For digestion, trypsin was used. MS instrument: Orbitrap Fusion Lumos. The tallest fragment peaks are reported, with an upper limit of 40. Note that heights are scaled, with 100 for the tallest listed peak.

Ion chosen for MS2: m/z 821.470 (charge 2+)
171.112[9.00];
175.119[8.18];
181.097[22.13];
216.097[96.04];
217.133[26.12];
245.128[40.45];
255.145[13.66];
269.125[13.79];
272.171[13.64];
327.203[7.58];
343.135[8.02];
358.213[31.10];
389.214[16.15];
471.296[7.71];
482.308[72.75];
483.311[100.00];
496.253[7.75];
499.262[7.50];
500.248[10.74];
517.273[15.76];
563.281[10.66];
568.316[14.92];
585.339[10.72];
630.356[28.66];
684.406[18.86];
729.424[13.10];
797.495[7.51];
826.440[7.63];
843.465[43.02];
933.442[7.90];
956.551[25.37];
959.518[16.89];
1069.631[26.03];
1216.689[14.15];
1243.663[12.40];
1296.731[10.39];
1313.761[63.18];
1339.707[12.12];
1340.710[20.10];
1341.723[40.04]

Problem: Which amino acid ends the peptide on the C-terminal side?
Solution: Residue: lysine (K).

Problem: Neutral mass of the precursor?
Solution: 1640.925 Da, found by subtracting 1.00728 from the m/z and multiplying the difference by 2.

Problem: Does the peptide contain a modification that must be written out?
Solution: Modifications to report: none.

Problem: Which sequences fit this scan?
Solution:
* TNIPFLLNVLQNQK - very strong

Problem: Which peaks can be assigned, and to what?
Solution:
mz,ion
389.214,y3 +NQK
517.273,y4 +Q
630.356,y5 +L
729.424,y6 +V
843.465,y7 +N
956.551,y8 +L
1069.631,y9 +L
1216.689,y10 +F
1313.761,y11 +P
216.097,b2 +TN
499.262,y4-H2O
500.248,y4-NH3
826.440,y7-NH3
1296.731,y11-NH3
327.203,LNV internal
358.213,IPF internal
471.296,IPFL internal
585.339,PFLLN internal
684.406,PFLLNV internal